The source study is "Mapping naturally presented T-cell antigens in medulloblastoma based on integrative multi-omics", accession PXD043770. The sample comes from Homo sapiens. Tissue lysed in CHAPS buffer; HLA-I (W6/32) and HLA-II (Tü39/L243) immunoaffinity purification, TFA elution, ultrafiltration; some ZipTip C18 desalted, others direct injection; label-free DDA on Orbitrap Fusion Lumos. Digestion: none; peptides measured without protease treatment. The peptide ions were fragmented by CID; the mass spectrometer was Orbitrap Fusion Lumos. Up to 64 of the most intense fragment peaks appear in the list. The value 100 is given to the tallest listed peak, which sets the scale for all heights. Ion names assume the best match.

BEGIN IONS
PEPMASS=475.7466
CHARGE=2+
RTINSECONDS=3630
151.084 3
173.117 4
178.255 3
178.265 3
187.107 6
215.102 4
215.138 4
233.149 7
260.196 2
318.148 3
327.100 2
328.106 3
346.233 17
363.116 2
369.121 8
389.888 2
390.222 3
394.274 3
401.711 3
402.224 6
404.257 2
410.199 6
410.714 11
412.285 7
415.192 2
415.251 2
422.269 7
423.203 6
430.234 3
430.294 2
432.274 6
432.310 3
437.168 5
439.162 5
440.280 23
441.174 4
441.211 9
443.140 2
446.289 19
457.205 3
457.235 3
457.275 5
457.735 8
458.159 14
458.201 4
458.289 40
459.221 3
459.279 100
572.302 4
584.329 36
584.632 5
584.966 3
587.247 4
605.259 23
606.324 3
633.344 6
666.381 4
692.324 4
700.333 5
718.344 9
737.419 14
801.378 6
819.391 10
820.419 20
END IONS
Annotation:
233.149 → y(2) +TL
346.233 → y(3) +I
633.344 → y(6) +TGE
318.148 → b(3) +VAM[+15.9949]
605.259 → b(6) +TGE
718.344 → b(7) +I
819.391 → b(8) +T
215.138 → y(2)-18
458.201 → b(5)-18
587.247 → b(6)-18
700.333 → b(7)-18
801.378 → b(8)-18
Proposed peptide: VAM[+15.9949]TGEITL, 99%
PTMs: oxidation on M3
Precursor error: -0.4 ppm
Backbone bonds with an ion: 4 of 8
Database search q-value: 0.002
Protein: Lon protease homolog 2, peroxisomal (LONP2, Q86WA8)
Organism: Homo sapiens
Apparently also in the isolation window: DVASFATKL, 2+, precursor 476.26. Ions: b(2) 215.102, y(2) 260.196, y(6) 666.381, b(7) 692.324, y(7) 737.419, b(8) 820.419